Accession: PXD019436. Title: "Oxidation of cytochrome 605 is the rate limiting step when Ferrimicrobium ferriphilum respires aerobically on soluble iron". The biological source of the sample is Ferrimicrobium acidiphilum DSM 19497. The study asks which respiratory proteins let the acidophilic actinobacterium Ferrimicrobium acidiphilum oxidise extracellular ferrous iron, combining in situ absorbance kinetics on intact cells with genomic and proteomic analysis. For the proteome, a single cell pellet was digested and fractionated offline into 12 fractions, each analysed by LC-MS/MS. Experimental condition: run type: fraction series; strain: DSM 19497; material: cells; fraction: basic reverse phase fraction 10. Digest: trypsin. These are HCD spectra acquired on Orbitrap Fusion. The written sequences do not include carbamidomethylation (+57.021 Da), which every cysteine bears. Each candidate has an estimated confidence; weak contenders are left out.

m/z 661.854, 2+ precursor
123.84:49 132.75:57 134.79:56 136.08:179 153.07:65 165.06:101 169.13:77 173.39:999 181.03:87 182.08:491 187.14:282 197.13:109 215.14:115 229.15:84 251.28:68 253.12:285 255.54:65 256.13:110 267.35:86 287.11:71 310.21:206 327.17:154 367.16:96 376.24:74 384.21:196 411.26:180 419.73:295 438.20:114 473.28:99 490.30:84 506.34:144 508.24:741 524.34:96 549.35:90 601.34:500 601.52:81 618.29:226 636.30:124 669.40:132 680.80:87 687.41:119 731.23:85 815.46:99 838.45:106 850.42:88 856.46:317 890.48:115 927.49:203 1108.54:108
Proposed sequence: TLPVIYQPSAAY
Confidence: confident, 99%
Also possible: none
Share of listed intensity explained: 51% | Bonds covered: 7 of 11 | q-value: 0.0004 | Protein: Bacterial extracellular solute-binding protein (FEAC_09250, A0A0D8FVB3) | Location: 572-583
What each peak is: Y immonium (136.08); y1 (182.08); a2 (187.14); b2-18 (197.13); b2 (215.14); y2 (253.12); int(PSA) (256.13); int(LPV) (310.21); int(PSAA) (327.17); b4 (411.26); b5-18 (506.34); y5 (508.24); b5 (524.34); int(PVIYQ) (601.34); y6-18 (618.29); y6 (636.30); b6-18 (669.40); b6 (687.41); b7 (815.46)